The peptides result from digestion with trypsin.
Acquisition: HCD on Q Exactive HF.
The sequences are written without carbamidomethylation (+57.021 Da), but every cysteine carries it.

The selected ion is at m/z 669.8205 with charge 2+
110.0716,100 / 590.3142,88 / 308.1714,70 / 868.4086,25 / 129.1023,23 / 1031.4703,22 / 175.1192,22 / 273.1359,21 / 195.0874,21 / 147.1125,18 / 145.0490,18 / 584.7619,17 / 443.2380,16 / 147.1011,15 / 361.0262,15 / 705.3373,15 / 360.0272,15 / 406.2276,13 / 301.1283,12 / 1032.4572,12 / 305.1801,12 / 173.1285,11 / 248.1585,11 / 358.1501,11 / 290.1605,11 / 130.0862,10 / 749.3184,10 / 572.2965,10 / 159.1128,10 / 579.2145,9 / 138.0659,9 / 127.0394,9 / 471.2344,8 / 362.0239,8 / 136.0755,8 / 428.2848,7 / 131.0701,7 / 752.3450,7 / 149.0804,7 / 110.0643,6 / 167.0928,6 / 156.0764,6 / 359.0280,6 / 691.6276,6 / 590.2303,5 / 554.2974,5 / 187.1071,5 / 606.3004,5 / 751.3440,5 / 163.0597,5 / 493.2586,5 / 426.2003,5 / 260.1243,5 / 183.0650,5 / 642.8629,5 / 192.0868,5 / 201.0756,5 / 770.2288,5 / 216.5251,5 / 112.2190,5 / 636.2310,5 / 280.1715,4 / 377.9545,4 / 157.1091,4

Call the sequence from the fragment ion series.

The uncharged mass of the precursor at m/z 669.8205 (2+) is 1337.626 Da.

Series: y; read from: C-terminus; start: water plus a proton (19.018):
y1 147.1125: +128.0947 = K
y2 248.1585: +101.0460 = T
y3 305.1801: +57.0216 = G
y4 406.2276: +101.0475 = T
y5 493.2586: +87.0310 = S
y6 590.3142: +97.0556 = P
y7 705.3373: +115.0231 = D
y8 868.4086: +163.0713 = Y
y9 1031.4703: +163.0617 = Y
MH+ - last y ion: 307.16 = an unassigned stretch

The b ladder begins at 1.007 (a proton) and is read from the N-terminus:
b? 308.1714: +307.1641 = an unassigned stretch
b? 471.2344: +163.0630 = Y
b? 749.3184: +278.0840 = a gap that fits D + Y, or M + M(+15.99) (order open)

Together the steps give [gap 307.1641]YYDPSTGTK, with each open stretch written as its mass.

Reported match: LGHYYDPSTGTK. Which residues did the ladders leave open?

- LGH: calculated 307.164, observed 307.1641
Its calculated mass is 1337.625 Da, and the precursor gives 1337.626.

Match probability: 99%
Marked peaks: 110.07 = imm. H, 129.10 = y1-H2O, 130.09 = y1-NH3, 136.08 = imm. Y, 147.11 = y1, 167.09 = internal GH-CO, 195.09 = internal GH, 248.16 = y2, 260.12 = internal TGT, 273.14 = internal HY-CO, 280.17 = a3, 290.16 = b3-H2O, 301.13 = internal HY, 305.18 = y3, 308.17 = b3, 358.15 = internal GHY, 406.23 = y4, 426.20 = y8-NH3 2+, 443.24 = a4, 471.23 = b4, 493.26 = y5, 572.30 = y6-H2O, 579.21 = internal HYYD, 584.76 = y10 2+, 590.31 = y6, 705.34 = y7, 749.32 = b6, 868.41 = y8, 1031.47 = y9